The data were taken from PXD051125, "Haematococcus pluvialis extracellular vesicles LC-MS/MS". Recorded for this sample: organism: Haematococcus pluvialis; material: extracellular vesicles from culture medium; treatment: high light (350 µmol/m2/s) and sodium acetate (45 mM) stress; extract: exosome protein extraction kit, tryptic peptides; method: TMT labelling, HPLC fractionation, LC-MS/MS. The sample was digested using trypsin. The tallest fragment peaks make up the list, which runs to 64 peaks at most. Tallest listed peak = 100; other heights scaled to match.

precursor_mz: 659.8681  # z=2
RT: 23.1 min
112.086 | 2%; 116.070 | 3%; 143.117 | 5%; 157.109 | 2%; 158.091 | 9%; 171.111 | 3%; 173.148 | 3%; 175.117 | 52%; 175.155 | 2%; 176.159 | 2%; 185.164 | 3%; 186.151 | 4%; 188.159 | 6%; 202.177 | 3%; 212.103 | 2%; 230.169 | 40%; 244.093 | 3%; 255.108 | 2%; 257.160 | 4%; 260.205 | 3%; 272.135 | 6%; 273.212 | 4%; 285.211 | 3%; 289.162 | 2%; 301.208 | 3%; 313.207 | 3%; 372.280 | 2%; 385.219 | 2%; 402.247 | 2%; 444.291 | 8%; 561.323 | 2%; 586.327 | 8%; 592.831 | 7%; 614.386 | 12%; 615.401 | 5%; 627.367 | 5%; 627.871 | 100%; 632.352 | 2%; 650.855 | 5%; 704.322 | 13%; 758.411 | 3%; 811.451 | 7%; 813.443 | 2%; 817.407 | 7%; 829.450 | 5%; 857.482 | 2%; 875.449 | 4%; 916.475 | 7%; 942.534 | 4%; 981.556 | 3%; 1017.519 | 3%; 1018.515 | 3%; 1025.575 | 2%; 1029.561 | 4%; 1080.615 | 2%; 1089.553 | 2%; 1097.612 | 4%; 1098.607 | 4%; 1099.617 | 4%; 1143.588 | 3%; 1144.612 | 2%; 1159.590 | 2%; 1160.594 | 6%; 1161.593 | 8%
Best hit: [+229.1629]-M[+15.9949]LAAQDVAVR, 0.90
Molecular formula: C53[13C]4H100N15[15N]O17S
Mass error: -4.6 ppm
Intensity explained: 58%
Bond coverage: 6 of 9
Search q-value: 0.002
Neutral mass: 1317.722 Da
Ion assignments: 112.086 (Imm-R-NH3), 157.109 (y1-H2O), 158.091 (y1-NH3), 175.117 (y1), 230.169 (tag ion), 257.160 (y2-NH3), 444.291 (y4), 561.323 (b3), 627.871 (parent-CH4SO++), 632.352 (b4), 650.855 (parent-H2O++), 758.411 (y7), 811.451 (y8-H2O), 829.450 (y8), 875.449 (b6), 942.534 (y9), 981.556 (b8-CH4SO), 1080.615 (b9-CH4SO), 1144.612 (b9)
Likely also present: [+229.1629]-AC[+57.0215]QDLVINR [z=2] - 289.162 (y2), 704.322 (b4), 817.407 (b5), 857.482 (y7), 916.475 (b6), 1029.561 (b7)